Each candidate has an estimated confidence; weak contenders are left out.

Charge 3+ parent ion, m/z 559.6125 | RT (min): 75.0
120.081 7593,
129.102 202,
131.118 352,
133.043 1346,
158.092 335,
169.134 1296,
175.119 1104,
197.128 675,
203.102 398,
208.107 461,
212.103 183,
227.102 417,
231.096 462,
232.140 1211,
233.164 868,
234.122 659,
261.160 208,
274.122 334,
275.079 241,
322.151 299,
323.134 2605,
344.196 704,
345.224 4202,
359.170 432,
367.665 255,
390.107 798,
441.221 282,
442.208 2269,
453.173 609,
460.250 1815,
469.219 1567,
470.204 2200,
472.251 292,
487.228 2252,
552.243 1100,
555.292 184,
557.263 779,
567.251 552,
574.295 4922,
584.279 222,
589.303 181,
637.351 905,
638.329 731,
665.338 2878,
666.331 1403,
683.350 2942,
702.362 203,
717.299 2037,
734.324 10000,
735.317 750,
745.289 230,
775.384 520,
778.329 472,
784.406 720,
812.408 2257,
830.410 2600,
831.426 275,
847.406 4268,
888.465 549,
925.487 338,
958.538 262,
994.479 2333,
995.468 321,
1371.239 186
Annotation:
m/z 120.08: imm(F)
m/z 133.04: imm(C(cam))
m/z 158.09: y1-17
m/z 169.13: internal-PV-28
m/z 175.12: y1
m/z 197.13: internal-PV
m/z 208.11: b2-18
m/z 212.10: internal-PN
m/z 232.14: y2
m/z 233.16: internal-FL-28
m/z 261.16: internal-FL
m/z 274.12: internal-LC(+57.02)
m/z 275.08: internal-C(+57.02)N
m/z 322.15: b3-18
m/z 323.13: b3-17
m/z 344.20: internal-FPV
m/z 345.22: y3
m/z 359.17: internal-PNF
m/z 367.67: y6^2
m/z 390.11: internal-C(+57.02)ND
m/z 460.25: y4
m/z 469.22: b4-18
m/z 470.20: b4-17
m/z 487.23: b4
m/z 555.29: internal-PNFPV
m/z 557.26: y5-17
m/z 567.25: b5-17
m/z 574.30: y5
m/z 584.28: b5
m/z 665.34: b6-18
m/z 683.35: b6
m/z 702.36: internal-PNFPVF
m/z 717.30: y6-17
m/z 734.32: y6
m/z 812.41: b7-18
m/z 830.41: b7
m/z 847.41: y7
m/z 925.49: b8-18
m/z 994.48: y8
Call: QPNFPVFLC(+57.02)NDLGR - 0.99
PTMs: carbamidomethylation on C9
Calculated monoisotopic mass: 1675.8141 Da
Precursor mass error: +1.0 ppm
From protein: Ankyrin repeat protein nuc-2 (SMACR_06722, A0A8S8ZSB0)
Position in protein: 904-917
Residues whose order the peaks leave open: Q1-F4

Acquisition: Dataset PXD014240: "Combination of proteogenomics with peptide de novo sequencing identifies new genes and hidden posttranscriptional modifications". This sample is of Sordaria macrospora origin. Proteolysis was carried out with trypsin.